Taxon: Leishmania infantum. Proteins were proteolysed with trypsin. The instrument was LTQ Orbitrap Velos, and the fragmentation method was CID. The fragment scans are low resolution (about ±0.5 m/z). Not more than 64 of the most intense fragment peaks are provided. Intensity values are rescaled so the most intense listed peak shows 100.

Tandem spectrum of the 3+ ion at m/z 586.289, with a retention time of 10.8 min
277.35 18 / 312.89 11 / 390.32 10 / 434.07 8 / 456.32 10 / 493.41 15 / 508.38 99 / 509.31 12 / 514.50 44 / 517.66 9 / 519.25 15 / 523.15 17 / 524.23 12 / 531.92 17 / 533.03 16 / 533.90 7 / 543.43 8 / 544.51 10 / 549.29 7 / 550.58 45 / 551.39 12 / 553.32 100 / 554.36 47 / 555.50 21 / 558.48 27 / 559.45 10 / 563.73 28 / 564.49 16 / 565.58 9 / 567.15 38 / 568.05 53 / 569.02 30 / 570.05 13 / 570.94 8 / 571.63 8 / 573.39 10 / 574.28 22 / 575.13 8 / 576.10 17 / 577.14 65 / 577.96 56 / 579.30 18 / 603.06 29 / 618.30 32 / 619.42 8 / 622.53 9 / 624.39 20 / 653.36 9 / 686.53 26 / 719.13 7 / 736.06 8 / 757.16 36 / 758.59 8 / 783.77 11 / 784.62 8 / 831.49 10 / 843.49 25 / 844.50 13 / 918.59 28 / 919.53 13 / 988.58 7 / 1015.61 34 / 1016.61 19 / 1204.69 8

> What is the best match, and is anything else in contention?
1. GSAAVHVPGDGGGAAPGSHR: 99%

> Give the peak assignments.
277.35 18 y5²⁺ / 312.89 11 y6²⁺ / 390.32 10 ? / 434.07 8 y10²⁺ / 456.32 10 y4 / 493.41 15 ? / 508.38 99 ? / 509.31 12 ? / 514.50 44 ? / 517.66 9 ? / 519.25 15 ? / 523.15 17 ? / 524.23 12 ? / 531.92 17 b13²⁺ / 533.03 16 ? / 533.90 7 ? / 543.43 8 ? / 544.51 10 ? / 549.29 7 ? / 550.58 45 ? / 551.39 12 ? / 553.32 100 y5 / 554.36 47 y5 iso1 / 555.50 21 ? / 558.48 27 b14-H2O²⁺ / 559.45 10 ? / 563.73 28 ? / 564.49 16 ? / 565.58 9 ? / 567.15 38 b14²⁺ / 568.05 53 ? / 569.02 30 ? / 570.05 13 ? / 570.94 8 ? / 571.63 8 ? / 573.39 10 ? / 574.28 22 ? / 575.13 8 ? / 576.10 17 ? / 577.14 65 ? / 577.96 56 ? / 579.30 18 ? / 603.06 29 b15²⁺ / 618.30 32 ? / 619.42 8 ? / 622.53 9 b7 / 624.39 20 y6 / 653.36 9 ? / 686.53 26 y15²⁺ / 719.13 7 ? / 736.06 8 y16²⁺ / 757.16 36 ? / 758.59 8 ? / 783.77 11 ? / 784.62 8 ? / 831.49 10 ? / 843.49 25 ? / 844.50 13 ? / 918.59 28 ? / 919.53 13 ? / 988.58 7 ? / 1015.61 34 ? / 1016.61 19 ? / 1204.69 8 b15

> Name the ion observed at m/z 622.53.
It is b7 at m/z 622.53: the first 7 residues (GSAAVHV), charge 1+.

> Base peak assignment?
Ion: y5. m/z: 553.32. Corresponds to the last 5 residues (PGSHR), charge 1+.